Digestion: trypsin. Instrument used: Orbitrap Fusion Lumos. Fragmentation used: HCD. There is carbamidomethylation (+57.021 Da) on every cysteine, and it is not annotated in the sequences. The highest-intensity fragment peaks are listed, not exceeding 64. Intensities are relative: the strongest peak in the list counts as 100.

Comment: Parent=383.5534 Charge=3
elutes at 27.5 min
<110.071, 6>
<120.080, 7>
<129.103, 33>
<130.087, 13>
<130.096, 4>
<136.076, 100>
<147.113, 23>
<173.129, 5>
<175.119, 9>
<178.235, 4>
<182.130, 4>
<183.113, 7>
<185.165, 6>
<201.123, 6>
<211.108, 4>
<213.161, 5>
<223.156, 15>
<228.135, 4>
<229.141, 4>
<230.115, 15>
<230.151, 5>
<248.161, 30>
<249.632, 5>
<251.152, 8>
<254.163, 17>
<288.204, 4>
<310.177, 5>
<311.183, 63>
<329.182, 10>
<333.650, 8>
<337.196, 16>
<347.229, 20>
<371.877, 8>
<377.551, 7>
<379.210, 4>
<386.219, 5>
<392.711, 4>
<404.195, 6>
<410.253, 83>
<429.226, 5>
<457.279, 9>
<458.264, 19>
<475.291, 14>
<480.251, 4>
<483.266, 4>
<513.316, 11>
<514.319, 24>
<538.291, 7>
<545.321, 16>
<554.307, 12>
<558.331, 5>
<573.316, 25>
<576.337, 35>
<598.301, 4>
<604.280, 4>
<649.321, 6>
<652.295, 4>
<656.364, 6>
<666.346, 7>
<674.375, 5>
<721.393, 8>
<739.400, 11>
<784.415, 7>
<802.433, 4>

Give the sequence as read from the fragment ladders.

The uncharged mass of the precursor at m/z 383.5534 (3+) is 1147.638 Da.

y series from the C-terminal end, starting value H2O + H+ (19.018):
y1 147.113: +128.095 = K
y2 248.161: +101.048 = T
y3 347.229: +99.068 = V
y4 475.291: +128.062 = Q
y5 576.337: +101.046 = T
y6 739.400: +163.063 = Y
Remainder from the last y ion to MH+: 409.25 = an unassigned stretch

b ions in order from the N-terminus, measured from a proton (1.007):
b2 254.163: +253.156 = a gap that may be P + R (this step gives no order)
b3 311.183: +57.020 = G
b4 410.253: +99.070 = V
b5 573.316: +163.063 = Y
b7 802.433: +229.117 = a gap that may be Q + T (this step gives no order)
Difference between MH+ less water and the last b ion: 328.20 = an unassigned stretch

These steps get as far as <253.156>GVYTQVTK, leaving the gaps open.

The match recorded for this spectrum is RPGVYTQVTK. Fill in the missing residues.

253.156: RP, 253.154 by calculation
Whole peptide: calculated 1147.635 Da, measured 1147.638.

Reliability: 99%
Assignments: 129.103: y1-H2O, 130.087: y1-NH3, 136.076: Imm-Y, 147.113: y1, 173.129: internal-VT-CO, 183.113: internal-VT-H2O, 201.123: internal-VT, 228.135: internal-QV, 229.141: y4-H2O++, 230.115: internal-TQ, 230.151: y2-H2O, 248.161: y2, 254.163: b2, 311.183: b3, 329.182: internal-TQV, 347.229: y3, 377.551: precursor-H2O+++, 392.711: b7-H2O++, 410.253: b4, 457.279: y4-H2O, 458.264: y4-NH3, 475.291: y4, 545.321: a5, 558.331: y5-H2O, 573.316: b5, 576.337: y5, 721.393: y6-H2O, 739.400: y6, 784.415: b7-H2O, 802.433: b7